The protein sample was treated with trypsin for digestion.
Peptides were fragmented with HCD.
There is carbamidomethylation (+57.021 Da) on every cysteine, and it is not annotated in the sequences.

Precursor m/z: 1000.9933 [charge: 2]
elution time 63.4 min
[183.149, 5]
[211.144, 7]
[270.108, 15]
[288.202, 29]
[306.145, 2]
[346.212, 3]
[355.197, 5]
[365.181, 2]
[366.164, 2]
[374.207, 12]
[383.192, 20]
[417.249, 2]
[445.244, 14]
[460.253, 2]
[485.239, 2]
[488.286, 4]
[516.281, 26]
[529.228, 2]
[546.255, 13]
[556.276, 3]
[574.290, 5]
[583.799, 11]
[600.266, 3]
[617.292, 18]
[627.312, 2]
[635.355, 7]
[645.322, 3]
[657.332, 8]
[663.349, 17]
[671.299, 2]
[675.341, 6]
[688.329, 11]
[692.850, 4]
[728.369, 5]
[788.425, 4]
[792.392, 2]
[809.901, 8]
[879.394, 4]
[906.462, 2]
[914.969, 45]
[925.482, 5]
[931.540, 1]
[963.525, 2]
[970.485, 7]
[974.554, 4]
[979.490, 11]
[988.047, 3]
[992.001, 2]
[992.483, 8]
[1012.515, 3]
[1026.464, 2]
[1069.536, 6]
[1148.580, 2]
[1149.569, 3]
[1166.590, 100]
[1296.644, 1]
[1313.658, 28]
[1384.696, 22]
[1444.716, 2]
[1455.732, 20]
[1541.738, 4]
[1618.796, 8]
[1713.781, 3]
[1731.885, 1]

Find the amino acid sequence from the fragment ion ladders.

Neutral mass 1999.972 Da (precursor m/z 1000.9933, 2+).

y series, read from the C-terminus, starting from water plus a proton (19.018):
y2 288.202: +269.184 = a gap that could be L/I + R
y4 460.253: +172.051 = a gap that could be D + G
y5 574.290: +114.037 = N
y6 675.341: +101.051 = T
y7 788.425: +113.084 = L/I
y8 925.482: +137.057 = H
y9 1012.515: +87.033 = S
y10 1069.536: +57.021 = G
y11 1166.590: +97.054 = P
y12 1313.658: +147.068 = F
y13 1384.696: +71.038 = A
y14 1455.732: +71.036 = A
y15 1618.796: +163.064 = Y
y16 1731.885: +113.089 = L/I
End of the y ladder to MH+: 269.09 = an unassigned stretch

Reading the b ions from the N-terminus, with a proton (1.007) as the start:
b ion 270.108: +269.101 = an unassigned stretch
b ion 383.192: +113.084 = L/I
b ion 546.255: +163.063 = Y
b ion 617.292: +71.037 = A
b ion 688.329: +71.037 = A
b ion 1541.738: +853.409 = an unassigned stretch
b ion 1713.781: +172.043 = a gap that could be D + G
Remainder from the last b ion to MH+ minus water: 269.19 = a gap that could be L/I + R

These steps get as far as [269.101]LYAAFPGSHLTN[172.043][269.184], leaving the gaps open. Leu and Ile weigh the same, so both are written L.

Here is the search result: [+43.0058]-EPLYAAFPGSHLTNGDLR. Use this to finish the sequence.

[+43.0058]-EP weighs 269.101, for the gap of 269.101.
GD weighs 172.048, for the gap of 172.043.
LR weighs 269.185, for the gap of 269.184.
Whole peptide: calculated 1999.975 Da, measured 1999.972.

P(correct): 99%
Identified fragments: 183.149 (int(PL-CO)); 211.144 (int(PL)); 270.108 (b2); 288.202 (y2); 306.145 (int(YAA)); 355.197 (a3); 365.181 (b3-H2O); 374.207 (int(PLY)); 383.192 (b3); 445.244 (int(PLYA)); 460.253 (y4); 516.281 (int(PLYAA)); 546.255 (b4); 574.290 (y5); 583.799 (y11++); 617.292 (b5); 657.332 (y12++); 663.349 (int(PLYAAF)); 675.341 (y6); 688.329 (b6); 692.850 (y13++); 728.369 (y14++); 788.425 (y7); 809.901 (y15++); 906.462 (y17-NH3++); 914.969 (y17++); 925.482 (y8); 992.483 (precursor-NH3++); 1012.515 (y9); 1069.536 (y10); 1148.580 (y11-H2O); 1149.569 (y11-NH3); 1166.590 (y11); 1313.658 (y12); 1384.696 (y13); 1455.732 (y14); 1541.738 (b14); 1618.796 (y15); 1713.781 (b16); 1731.885 (y16)